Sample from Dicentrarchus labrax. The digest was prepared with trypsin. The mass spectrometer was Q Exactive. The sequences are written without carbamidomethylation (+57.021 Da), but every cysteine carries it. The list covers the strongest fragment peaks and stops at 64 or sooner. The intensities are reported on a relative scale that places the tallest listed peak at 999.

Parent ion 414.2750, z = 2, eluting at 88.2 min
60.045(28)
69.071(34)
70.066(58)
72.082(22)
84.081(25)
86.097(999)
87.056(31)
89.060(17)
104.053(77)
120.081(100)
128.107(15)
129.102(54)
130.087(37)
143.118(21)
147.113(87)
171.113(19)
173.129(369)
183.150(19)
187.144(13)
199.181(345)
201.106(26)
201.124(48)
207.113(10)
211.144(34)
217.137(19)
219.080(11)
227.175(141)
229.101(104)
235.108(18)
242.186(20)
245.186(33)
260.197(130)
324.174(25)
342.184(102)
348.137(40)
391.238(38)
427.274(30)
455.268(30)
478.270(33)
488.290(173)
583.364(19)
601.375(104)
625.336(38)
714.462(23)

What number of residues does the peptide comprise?
7 residues in total.

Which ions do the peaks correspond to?
y1 +K (147.113); y2 +I (260.197); y3 +M (391.238); y4 +P (488.290); y5 +L (601.375); y6 +I (714.462); b2 +II (227.175); y1-H2O (129.102); y1-NH3 (130.087); y2-H2O (242.186); a2 (199.181); internal LP-CO (183.150); internal PM-CO (201.106); internal LP (211.144); internal PM (229.101); internal LPM (342.184); internal ILPM (455.268); imm P (70.066); imm K-NH3 (84.081); imm L/I (86.097); imm M (104.053)

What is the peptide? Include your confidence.
IILPMIK [99%]

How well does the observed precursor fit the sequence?
The error is +0.5 ppm, given a calculated m/z of 414.2748.

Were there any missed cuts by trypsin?
No missed sites.